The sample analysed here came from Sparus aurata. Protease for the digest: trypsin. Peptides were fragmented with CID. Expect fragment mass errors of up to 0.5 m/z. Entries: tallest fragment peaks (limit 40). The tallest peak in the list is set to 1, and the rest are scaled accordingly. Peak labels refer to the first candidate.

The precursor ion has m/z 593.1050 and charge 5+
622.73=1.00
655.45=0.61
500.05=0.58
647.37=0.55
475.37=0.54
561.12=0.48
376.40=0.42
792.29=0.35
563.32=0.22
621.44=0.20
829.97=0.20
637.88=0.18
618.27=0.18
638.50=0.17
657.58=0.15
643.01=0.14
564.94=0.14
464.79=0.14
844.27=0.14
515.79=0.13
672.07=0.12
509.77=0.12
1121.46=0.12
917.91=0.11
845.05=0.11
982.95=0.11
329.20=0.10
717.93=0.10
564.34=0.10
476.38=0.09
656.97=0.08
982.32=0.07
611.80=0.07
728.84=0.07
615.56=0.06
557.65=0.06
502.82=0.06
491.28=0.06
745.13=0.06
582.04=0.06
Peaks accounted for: y_1 +K[+229.1629] = 376.40; y_2 +V = 475.37; y_9 2+ = 637.88; y_10 2+ +C[+57.0215] = 717.93; b_8 2+ = 464.79; b_10 2+ +AE = 564.94; b_11 2+ +I = 621.44; b_12 2+ +T = 672.07; b_13 2+ +N = 728.84; b_15 2+ +AC[+57.0215] = 844.27; b_17 2+ +FE = 982.95; y_7 2+ or b_9 2+ = 500.05; b_16 2+ or y_14 2+ = 917.91; y_2 iso1 = 476.38
Potential peptides:
* AYHEQLSVAEITNAC[+57.0215]FEPANQLVK[+229.1629] | 0.99
Modified residues: carbamidomethylation on C15 and a TMT 6/10/11-plex tag on K24
Theoretical neutral mass: 2960.4905 Da
Mass error: -0.6 ppm
Cleavages seen: 10 of 23
Residues the ladder does not order: A1-V8, A9-E10, F16-E17, P18-L22